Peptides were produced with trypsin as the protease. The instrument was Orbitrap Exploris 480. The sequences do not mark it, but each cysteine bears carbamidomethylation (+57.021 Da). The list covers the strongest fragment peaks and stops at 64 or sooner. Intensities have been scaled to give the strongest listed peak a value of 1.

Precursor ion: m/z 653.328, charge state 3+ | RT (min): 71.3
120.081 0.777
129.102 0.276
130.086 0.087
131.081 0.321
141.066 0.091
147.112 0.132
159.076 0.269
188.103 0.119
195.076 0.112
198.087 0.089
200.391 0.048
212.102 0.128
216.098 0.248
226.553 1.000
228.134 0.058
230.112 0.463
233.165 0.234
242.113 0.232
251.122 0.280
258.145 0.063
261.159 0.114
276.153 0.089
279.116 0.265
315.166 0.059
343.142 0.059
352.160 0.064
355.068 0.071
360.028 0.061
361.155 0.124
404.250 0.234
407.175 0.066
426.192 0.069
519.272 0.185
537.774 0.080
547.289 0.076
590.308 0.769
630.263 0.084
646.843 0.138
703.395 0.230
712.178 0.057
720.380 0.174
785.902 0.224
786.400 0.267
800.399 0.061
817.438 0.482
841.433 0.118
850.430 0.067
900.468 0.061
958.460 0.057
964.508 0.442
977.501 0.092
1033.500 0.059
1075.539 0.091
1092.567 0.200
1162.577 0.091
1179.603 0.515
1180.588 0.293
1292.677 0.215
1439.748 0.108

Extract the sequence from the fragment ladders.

The precursor sits at m/z 653.328 with charge 3+, so the neutral mass is 1956.962 Da.

Series: y; read from: C-terminus; start: water plus a proton (19.018):
y1 147.112: +128.094 = K
y2 276.153: +129.041 = E
y3 404.250: +128.097 = K
y4 519.272: +115.022 = D
y5 590.308: +71.036 = A
y6 703.395: +113.087 = L/I
y7 817.438: +114.043 = N
y8 964.508: +147.070 = F
y9 1092.567: +128.059 = Q
y10 1179.603: +87.036 = S
y11 1292.677: +113.074 = L/I
y12 1439.748: +147.071 = F
What remains between the final y ion and the whole peptide (MH+)? 518.22 = unidentified residues

Putting the steps together: {518.22}FLSQFNLADKEK. This is not a full sequence. Any L could be I.

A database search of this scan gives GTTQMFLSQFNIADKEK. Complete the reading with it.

518.22: GTTQM, 518.216 by calculation
Peptide mass: 1956.962 Da (calculated).

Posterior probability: 99%
Explained peaks: 147.11 = y1; 276.15 = y2; 404.25 = y3; 519.27 = y4; 590.31 = y5; 703.40 = y6; 817.44 = y7; 964.51 = y8; 1092.57 = y9; 1179.60 = y10; 1292.68 = y11; 646.84 = y11²⁺; 1439.75 = y12; 720.38 = y12²⁺; 785.90 = y13²⁺; 159.08 = b2; 129.10 = y1-H2O; 130.09 = y1-NH3; 258.15 = y2-H2O; 1075.54 = y9-NH3; 537.77 = y9-H2O²⁺; 1162.58 = y10-NH3; 141.07 = b2-H2O; 242.11 = b3-H2O; 131.08 = a2; 188.10 = internal SQ-CO; 198.09 = internal SQ-H2O; 212.10 = internal TQ-H2O; 216.10 = internal SQ; 228.13 = internal NI; 230.11 = internal TQ; 233.17 = internal FL-CO; 251.12 = internal MF-CO; 261.16 = internal FL; 279.12 = internal MF; 315.17 = internal ADK; 343.14 = internal TQM-H2O; 361.16 = internal TQM; 407.18 = internal QMF; 120.08 = immonium F; 786.40 = y13²⁺ isotope